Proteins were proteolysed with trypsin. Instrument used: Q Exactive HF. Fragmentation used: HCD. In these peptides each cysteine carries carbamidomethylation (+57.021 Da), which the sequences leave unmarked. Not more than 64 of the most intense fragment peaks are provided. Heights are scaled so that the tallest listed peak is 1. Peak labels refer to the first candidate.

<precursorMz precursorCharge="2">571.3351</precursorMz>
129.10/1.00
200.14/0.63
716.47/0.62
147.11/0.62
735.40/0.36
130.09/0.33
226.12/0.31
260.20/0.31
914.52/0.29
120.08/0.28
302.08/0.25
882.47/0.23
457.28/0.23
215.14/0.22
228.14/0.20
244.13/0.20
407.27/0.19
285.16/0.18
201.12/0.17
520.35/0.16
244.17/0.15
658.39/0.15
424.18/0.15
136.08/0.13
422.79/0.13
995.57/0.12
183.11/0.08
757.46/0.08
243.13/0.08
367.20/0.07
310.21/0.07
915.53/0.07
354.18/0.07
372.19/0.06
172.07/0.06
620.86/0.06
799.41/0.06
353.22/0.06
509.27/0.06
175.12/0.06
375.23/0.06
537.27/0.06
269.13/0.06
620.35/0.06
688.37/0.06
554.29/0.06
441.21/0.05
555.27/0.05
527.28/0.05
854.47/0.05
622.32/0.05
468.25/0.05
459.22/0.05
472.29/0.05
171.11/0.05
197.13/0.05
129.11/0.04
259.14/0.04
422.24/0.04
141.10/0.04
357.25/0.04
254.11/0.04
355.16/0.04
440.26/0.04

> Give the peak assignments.
| m/z | ion |
|---|---|
| 120.08 | imm F |
| 129.10 | y1-H2O |
| 130.09 | y1-NH3 |
| 147.11 | y1 |
| 260.20 | y2 |
| 310.21 | y5^2+ |
| 407.27 | y3 |
| 422.79 | y7^2+ |
| 457.28 | internal PVLF |
| 520.35 | y4 |
| 622.32 | b6 |
| 716.47 | y6 |
| 735.40 | b7 |
| 854.47 | a8 |
| 882.47 | b8 |
| 995.57 | b9 |

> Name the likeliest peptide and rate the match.
[Gln->pyro-Glu]-QADKPVLFIK
Certainty: almost certain
Competing matches: none

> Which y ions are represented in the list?
y1, y2, y3, y4, y5, y6 and y7.